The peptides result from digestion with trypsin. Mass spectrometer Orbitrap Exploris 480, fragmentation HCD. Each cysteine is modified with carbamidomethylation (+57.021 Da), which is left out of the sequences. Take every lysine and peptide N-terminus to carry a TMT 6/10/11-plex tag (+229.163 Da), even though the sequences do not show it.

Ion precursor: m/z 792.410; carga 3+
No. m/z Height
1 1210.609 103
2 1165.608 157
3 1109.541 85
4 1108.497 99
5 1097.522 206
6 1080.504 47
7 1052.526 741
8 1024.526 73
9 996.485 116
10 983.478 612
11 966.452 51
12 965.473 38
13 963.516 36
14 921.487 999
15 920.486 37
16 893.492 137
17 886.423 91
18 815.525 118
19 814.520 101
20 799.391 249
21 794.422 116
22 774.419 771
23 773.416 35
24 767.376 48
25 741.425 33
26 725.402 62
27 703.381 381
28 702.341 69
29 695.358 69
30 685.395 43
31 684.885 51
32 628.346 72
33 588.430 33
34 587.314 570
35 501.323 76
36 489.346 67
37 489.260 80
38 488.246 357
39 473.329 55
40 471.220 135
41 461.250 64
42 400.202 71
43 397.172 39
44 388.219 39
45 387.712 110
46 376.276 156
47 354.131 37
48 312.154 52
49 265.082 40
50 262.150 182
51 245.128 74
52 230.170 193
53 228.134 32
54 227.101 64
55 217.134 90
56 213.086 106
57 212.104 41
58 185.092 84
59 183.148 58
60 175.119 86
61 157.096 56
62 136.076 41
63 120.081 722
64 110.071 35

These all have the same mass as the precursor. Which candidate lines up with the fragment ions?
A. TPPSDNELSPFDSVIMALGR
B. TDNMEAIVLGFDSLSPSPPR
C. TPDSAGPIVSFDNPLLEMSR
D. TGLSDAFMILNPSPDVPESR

Best fit: D
Matched b and y ion counts: 2 for A, 2 for B, 2 for C and 17 for D.

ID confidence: almost certain
What each peak is: y1+ +R = 175.119, y2+ +S = 262.150, y4+ +PE = 488.246, y5+ +V = 587.314, y6+ +D = 702.341, y7+ +P = 799.391, y7++ = 400.202, y8+ +S = 886.423, y9+ +P = 983.478, y10+ +N = 1097.522, y11+ +L = 1210.609, b3+ +TGL = 501.323, b5+ +SD = 703.381, b6+ +A = 774.419, b7+ +F = 921.487, b8+ +M = 1052.526, b9+ +I = 1165.608, y4-NH3+ = 471.220, y9-H2O+ = 965.473, y9-NH3+ = 966.452, y10-NH3+ = 1080.504, a3+ = 473.329, a7+ = 893.492, a8+ = 1024.526, internal PS-CO = 157.096, internal PS = 185.092, internal NP = 212.104, internal PD = 213.086, internal PE = 227.101, internal LN = 228.134, internal PDV = 312.154, internal PSPD = 397.172, immonium F = 120.081, intact tag = 230.170